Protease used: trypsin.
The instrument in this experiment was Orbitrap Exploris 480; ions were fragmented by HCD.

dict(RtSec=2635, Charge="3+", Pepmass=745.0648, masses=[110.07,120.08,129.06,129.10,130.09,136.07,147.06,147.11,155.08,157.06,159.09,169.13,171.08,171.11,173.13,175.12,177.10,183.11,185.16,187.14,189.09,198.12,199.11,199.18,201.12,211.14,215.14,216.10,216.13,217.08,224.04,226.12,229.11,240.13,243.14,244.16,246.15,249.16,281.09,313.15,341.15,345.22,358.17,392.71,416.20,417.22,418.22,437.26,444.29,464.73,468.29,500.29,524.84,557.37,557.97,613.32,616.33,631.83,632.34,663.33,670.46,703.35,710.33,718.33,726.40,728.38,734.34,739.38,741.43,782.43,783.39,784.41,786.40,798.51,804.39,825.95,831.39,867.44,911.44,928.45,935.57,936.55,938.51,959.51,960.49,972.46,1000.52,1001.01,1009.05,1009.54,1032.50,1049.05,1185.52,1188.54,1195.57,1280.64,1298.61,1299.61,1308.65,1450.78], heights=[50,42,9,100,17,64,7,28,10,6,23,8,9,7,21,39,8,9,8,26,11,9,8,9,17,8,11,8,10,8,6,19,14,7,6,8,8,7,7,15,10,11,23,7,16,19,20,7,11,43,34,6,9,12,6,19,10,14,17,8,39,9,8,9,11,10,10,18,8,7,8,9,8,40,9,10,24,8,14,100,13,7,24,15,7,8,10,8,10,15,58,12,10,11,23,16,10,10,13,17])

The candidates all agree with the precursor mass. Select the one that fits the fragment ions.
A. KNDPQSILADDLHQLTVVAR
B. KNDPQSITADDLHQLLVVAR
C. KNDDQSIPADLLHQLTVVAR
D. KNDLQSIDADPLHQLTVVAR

Which one? B, KNDPQSITADDLHQLLVVAR.

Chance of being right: 99%
Assigned peaks: 110.07: immonium H, 171.08: b3-NH3++, 175.12: y1, 226.12: b2-NH3, 246.15: y2, 313.15: int PQS, 341.15: b3-NH3, 345.22: y3, 358.17: b3, 444.29: y4, 468.29: y8++, 524.84: y9++, 557.37: y5, 670.46: y6, 718.33: b13++, 739.38: p-NH3+++, 782.43: y14++, 783.39: b7, 798.51: y7, 825.95: y15++, 935.57: y8, 938.51: y17++, 1185.52: b11, 1298.61: b12, 1299.61: b12 M+1, 1450.78: y13